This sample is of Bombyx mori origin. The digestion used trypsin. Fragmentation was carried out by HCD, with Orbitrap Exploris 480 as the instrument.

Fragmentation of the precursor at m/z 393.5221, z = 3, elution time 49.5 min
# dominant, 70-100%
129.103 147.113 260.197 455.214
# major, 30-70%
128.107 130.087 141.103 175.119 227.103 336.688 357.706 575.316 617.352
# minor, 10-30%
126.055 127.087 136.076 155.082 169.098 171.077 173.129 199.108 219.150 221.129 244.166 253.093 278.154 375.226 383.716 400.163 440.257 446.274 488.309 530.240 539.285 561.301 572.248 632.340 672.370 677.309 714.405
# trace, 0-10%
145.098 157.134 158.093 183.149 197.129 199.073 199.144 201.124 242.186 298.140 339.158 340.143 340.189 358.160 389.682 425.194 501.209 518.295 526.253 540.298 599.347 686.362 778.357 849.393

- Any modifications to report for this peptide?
  Modifications to report: none.

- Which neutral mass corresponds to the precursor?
  The value is 1177.544 Da, the product of (m/z − 1.00728) and 3.

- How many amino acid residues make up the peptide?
  10 amino acid residues.

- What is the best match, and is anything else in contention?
  ESLATFHDMK
Match confidence: 99%

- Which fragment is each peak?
  147.11 y1; 278.15 y2; 530.24 y4; 677.31 y5; 339.16 y5^2+; 778.36 y6; 389.68 y6^2+; 849.39 y7; 129.10 y1-H2O; 130.09 y1-NH3; 199.07 b2-H2O
Probable second peptide in the scan: APEIDIK [z=2] - 169.10 b2; 260.20 y2; 298.14 b3; 375.23 y3; 488.31 y4; 526.25 b5; 617.35 y5; 714.41 y6